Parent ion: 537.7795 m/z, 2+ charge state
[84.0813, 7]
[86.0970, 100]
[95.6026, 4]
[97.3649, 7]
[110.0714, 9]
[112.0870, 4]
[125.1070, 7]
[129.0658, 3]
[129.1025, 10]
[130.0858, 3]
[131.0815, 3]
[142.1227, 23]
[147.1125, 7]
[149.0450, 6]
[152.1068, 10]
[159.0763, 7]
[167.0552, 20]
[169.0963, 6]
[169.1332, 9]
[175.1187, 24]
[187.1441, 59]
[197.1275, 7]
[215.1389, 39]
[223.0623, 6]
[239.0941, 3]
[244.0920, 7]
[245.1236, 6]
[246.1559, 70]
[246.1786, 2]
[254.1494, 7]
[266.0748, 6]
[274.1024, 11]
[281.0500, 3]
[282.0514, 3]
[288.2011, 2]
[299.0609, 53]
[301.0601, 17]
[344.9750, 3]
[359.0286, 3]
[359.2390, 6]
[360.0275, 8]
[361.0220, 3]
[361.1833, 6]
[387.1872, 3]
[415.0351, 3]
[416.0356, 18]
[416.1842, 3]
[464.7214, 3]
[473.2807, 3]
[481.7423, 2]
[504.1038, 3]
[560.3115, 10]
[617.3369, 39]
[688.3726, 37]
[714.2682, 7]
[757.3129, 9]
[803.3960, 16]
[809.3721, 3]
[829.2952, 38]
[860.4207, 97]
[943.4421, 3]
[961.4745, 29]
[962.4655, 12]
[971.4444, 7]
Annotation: y1 at 175.1187; y2 at 288.2011; y3 at 359.2390; y4 at 473.2807; y5 at 560.3115; y6 at 617.3369; y7 at 688.3726; y8 at 803.3960; y9 at 860.4207; y10 at 961.4745; b2 at 215.1389; b4 at 387.1872; b2-H2O at 197.1275; b3-H2O at 254.1494; a2 at 187.1441; int(AG) at 129.0658; int(TG-CO) at 131.0815; int(TG) at 159.0763; int(GN(deam)A) at 244.0920; int(TGN(deam)) at 274.1024; imm. L/I at 86.0970; imm. R-NH3 at 112.0870
Top hit: LTGN(deam)AGSNALR [0.99]
Elemental formula: C43H75N15O17
Monoisotopic mass: 1073.5465 Da
Matched intensity: 54%
Cleavages seen: 10 of 10
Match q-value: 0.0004
Organism: Paracoccus denitrificans
Precursor neutral mass: 1073.544 Da

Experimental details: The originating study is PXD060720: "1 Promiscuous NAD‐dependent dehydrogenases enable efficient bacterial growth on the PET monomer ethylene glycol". Taxon: Paracoccus denitrificans SD1. Sample details: material: cells. Proteins were digested with trypsin. Measured on Orbitrap Exploris 480 (HCD).